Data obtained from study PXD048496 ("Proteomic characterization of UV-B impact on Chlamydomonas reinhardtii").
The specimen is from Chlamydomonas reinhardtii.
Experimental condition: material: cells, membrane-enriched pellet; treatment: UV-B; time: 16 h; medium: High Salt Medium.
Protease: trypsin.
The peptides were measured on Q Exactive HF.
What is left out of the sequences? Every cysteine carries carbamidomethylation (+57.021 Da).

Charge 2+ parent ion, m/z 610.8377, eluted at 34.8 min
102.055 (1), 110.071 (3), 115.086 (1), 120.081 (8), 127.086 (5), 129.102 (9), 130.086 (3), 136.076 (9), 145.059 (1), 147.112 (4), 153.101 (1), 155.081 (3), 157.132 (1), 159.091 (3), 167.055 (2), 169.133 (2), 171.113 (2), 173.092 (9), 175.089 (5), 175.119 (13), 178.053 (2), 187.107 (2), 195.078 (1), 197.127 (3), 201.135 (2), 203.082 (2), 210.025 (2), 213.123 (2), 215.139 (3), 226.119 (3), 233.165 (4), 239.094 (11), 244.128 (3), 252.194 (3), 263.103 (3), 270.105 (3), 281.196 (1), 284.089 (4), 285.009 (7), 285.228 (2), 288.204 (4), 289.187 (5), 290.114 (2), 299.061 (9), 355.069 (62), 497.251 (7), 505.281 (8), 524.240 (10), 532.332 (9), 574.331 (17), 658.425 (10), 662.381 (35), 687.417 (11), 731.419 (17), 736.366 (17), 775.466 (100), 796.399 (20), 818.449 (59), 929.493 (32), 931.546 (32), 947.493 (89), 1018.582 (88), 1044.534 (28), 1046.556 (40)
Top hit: AMSGVLTSSIVR, 90%
PTMs: none; Calculated monoisotopic mass: 1219.6595 Da; Intensity explained: 52%; Backbone bonds with an ion: 6 of 11; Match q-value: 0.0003; From protein: DNA-directed RNA polymerase subunit beta'' (rpoC2, Q7PCJ6); Protein positions: 692-703; Organism: Chlamydomonas reinhardtii
Ion assignments:
775.47,y7
947.49,b10
1018.58,y10
1046.56,b11
662.38,y6
931.55,y9
929.49,b10-H2O
175.12,y1
175.09,a2
244.13,int SGV
215.14,int LT
226.12,int SGV-H2O
197.13,int LT-H2O
290.11,b3
203.08,b2
145.06,int SG